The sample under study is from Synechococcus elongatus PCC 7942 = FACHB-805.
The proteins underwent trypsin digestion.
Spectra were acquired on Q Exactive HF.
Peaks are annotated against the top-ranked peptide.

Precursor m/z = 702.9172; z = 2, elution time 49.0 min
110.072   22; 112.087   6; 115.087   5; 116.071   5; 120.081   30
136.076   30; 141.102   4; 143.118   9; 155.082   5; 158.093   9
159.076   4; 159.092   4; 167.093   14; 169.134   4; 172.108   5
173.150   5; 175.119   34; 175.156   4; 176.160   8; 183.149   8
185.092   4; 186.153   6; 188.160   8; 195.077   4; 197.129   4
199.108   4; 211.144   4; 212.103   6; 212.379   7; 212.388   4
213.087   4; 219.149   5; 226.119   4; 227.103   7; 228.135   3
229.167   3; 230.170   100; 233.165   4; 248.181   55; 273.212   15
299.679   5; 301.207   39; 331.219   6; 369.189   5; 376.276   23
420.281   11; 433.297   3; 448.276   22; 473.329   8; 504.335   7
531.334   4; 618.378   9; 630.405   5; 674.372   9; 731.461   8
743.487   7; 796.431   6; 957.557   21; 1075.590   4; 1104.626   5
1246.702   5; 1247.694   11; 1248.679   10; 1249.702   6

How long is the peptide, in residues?
8 residues long.

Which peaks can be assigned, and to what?
376.276 [y1] | 504.335 [y2] | 618.378 [y3] | 731.461 [y4] | 957.557 [y6] | 1104.626 [y7] | 301.207 [b1] | 448.276 [b2] | 674.372 [b4] | 273.212 [a1] | 420.281 [a2] | 120.081 [F immonium] | 230.170 [whole tag]

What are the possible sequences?
(tmt)-AFPELNQK(tmt) (confidence 0.99)